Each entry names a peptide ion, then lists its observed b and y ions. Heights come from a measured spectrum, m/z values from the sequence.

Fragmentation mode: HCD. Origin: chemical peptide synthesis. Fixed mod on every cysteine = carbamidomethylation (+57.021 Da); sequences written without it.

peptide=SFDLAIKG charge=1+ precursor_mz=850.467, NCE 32
- 204.134	38 (y2)
- 235.108	13 (b2)
- 317.218	18 (y3)
- 350.135	100 (b3)
- 388.255	13 (y4)
- 463.219	43 (b4)
- 501.340	10 (y5)
- 534.256	77 (b5)
- 616.366	4 (y6)
- 647.340	7 (b6)

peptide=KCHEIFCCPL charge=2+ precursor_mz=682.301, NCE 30
- 132.102	2 (y1)
- 229.155	100 (y2)
- 289.133	3 (b2)
- 389.185	19 (y3)
- 408.197	3 (b6^2+)
- 426.192	2 (b3)
- 488.212	9 (b7^2+)
- 549.216	3 (y4)
- 555.234	6 (b4)
- 568.228	13 (b8^2+)
- 616.754	3 (b9^2+)
- 668.318	14 (b5)
- 696.284	2 (y5)
- 815.387	10 (b6)
- 975.418	12 (b7)
- 1135.448	23 (b8)

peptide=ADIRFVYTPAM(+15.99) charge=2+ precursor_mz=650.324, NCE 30
- 166.053	52 (y1)
- 237.090	17 (y2)
- 334.143	100 (y3)
- 435.191	15 (y4)
- 456.257	4 (b4)
- 483.756	4 (b8^2+)
- 532.282	2 (b9^2+)
- 603.325	2 (b5)
- 702.393	12 (b6)
- 865.457	18 (b7)
- 966.504	55 (b8)
- 1134.594	18 (b10)

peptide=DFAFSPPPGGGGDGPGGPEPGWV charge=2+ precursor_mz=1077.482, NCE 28
- 263.103	21 (b2)
- 304.166	18 (y2)
- 334.140	41 (b3)
- 361.187	4 (y3)
- 458.240	100 (y4)
- 481.208	12 (b4)
- 568.240	17 (b5)
- 665.293	4 (b6)
- 684.335	5 (y6)
- 741.357	7 (y7)
- 762.346	5 (b7)
- 895.431	7 (y9)
- 916.420	2 (b9)
- 952.452	16 (y10)
- 973.441	3 (b10)
- 1181.522	2 (y13)
- 1202.511	1 (b13)
- 1238.544	2 (y14)
- 1259.533	2 (b14)
- 1392.618	4 (y16)
- 1489.671	3 (y17)
- 1586.723	7 (y18)

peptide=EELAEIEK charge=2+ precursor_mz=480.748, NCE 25
- 147.113	13 (y1)
- 259.092	15 (b2)
- 276.155	15 (y2)
- 351.705	34 (y6^2+)
- 372.177	3 (b3)
- 389.239	31 (y3)
- 443.214	3 (b4)
- 518.282	59 (y4)
- 589.319	100 (y5)
- 702.403	60 (y6)
- 831.446	3 (y7)

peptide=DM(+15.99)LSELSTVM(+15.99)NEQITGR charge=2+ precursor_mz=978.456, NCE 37
- 175.119	22 (y1)
- 232.140	16 (y2)
- 263.070	100 (b2)
- 333.188	23 (y3)
- 376.154	30 (b3)
- 446.272	11 (y4)
- 463.186	10 (b4)
- 574.331	15 (y5)
- 592.228	5 (b5)
- 703.373	6 (y6)
- 705.312	4 (b6)
- 817.416	15 (y7)
- 964.452	10 (y8)
- 1063.520	5 (y9)
- 1164.568	4 (y10)
- 1251.600	9 (y11)
- 1364.684	3 (y12)

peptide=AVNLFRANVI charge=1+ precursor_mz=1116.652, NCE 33
- 171.113	10 (b2)
- 285.156	100 (b3)
- 398.240	71 (b4)
- 545.308	18 (b5)
- 572.352	12 (y5)
- 701.409	65 (b6)
- 719.420	12 (y6)
- 772.446	18 (b7)
- 886.489	14 (b8)
- 985.558	16 (b9)

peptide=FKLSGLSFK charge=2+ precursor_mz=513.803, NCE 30
- 147.113	12 (y1)
- 276.171	27 (b2)
- 294.181	5 (y2)
- 381.213	7 (y3)
- 389.255	11 (b3)
- 440.269	29 (y8^2+)
- 476.287	2 (b4)
- 494.297	1 (y4)
- 551.319	7 (y5)
- 638.351	37 (y6)
- 646.392	1 (b6)
- 733.424	6 (b7)
- 751.435	100 (y7)
- 879.530	5 (y8)

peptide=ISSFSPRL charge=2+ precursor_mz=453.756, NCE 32
- 132.102	3 (y1)
- 201.123	16 (b2)
- 288.155	1 (b3)
- 385.256	11 (y3)
- 388.208	1 (b7^2+)
- 472.288	26 (y4)
- 619.356	22 (y5)
- 706.388	76 (y6)
- 775.410	7 (b7)
- 793.420	100 (y7)

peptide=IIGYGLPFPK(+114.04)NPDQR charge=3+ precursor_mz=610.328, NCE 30
- 175.119	2 (y1)
- 227.175	26 (b2)
- 258.132	2 (y4^2+)
- 284.197	9 (b3)
- 303.178	40 (y2)
- 418.204	2 (y3)
- 484.749	70 (y7^2+)
- 504.282	8 (b5)
- 515.257	20 (y4)
- 558.283	8 (y8^2+)
- 606.810	100 (y9^2+)
- 617.366	7 (b6)
- 629.300	15 (y5)
- 663.352	7 (y10^2+)
- 691.862	4 (y11^2+)
- 714.419	1 (b7)
- 773.394	3 (y12^2+)
- 801.905	23 (y13^2+)
- 858.447	5 (y14^2+)
- 861.487	1 (b8)
- 871.438	6 (y6)
- 968.491	58 (y7)
- 1115.559	8 (y8)
- 1212.612	58 (y9)
- 1382.718	1 (y11)

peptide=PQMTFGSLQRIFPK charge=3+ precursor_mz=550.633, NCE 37
- 147.113	27 (y1)
- 226.119	86 (b2)
- 244.166	100 (y2)
- 357.159	13 (b3)
- 391.234	16 (y3)
- 451.285	2 (y7^2+)
- 458.207	6 (b4)
- 494.801	2 (y8^2+)
- 523.311	11 (y9^2+)
- 573.790	22 (b10^2+)
- 596.846	11 (y10^2+)
- 630.332	4 (b11^2+)
- 647.369	14 (y11^2+)
- 660.419	9 (y5)
- 662.297	2 (b6)
- 703.866	4 (b12^2+)
- 712.890	9 (y12^2+)
- 776.919	1 (y13^2+)
- 788.478	15 (y6)
- 901.562	10 (y7)
- 988.594	15 (y8)
- 1045.615	41 (y9)
- 1146.572	2 (b10)
- 1192.684	21 (y10)
- 1293.731	18 (y11)